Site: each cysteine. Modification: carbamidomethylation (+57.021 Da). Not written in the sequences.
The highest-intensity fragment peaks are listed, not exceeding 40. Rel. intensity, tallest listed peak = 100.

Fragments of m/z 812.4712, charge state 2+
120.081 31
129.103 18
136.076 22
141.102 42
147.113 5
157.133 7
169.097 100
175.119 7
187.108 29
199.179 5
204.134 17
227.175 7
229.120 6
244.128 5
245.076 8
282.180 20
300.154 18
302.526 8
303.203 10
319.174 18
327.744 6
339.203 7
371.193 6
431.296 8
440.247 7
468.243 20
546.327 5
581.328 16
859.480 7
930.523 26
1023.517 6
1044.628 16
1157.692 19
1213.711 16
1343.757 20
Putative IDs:
- PAIGELIAEAIDKVGK, 0.99
Chemical formula: C73H126N18O23 | Error: +2.2 ppm | Matched intensity: 66% | Backbone bonds with an ion: 12 of 15 | Observed mass: 1622.928 Da | Termini: one end was not made by the enzyme | Residues whose order the peaks leave open: P1-A2, E9-I11
Labelled peaks:
120.081 31 unassigned
129.103 18 y1-H2O
136.076 22 unassigned
141.102 42 a2
147.113 5 y1
157.133 7 unassigned
169.097 100 b2
175.119 7 unassigned
187.108 29 y2-NH3
199.179 5 LI-CO internal
204.134 17 y2
227.175 7 LI internal
229.120 6 unassigned
244.128 5 DK internal
245.076 8 unassigned
282.180 20 b3
300.154 18 IGE internal
302.526 8 unassigned
303.203 10 y3
319.174 18 unassigned
327.744 6 unassigned
339.203 7 b4
371.193 6 AIGE internal
431.296 8 y4
440.247 7 a5
468.243 20 b5
546.327 5 y5
581.328 16 b6
859.480 7 y8
930.523 26 y9
1023.517 6 unassigned
1044.628 16 unassigned
1157.692 19 unassigned
1213.711 16 unassigned
1343.757 20 unassigned

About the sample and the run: The sample was obtained from Microbacterium sp. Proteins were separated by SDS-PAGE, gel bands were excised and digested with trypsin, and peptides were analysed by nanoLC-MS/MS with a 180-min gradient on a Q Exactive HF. Recorded for this sample: strain: HG3. Proteolysis: trypsin. Data acquired on Q Exactive HF.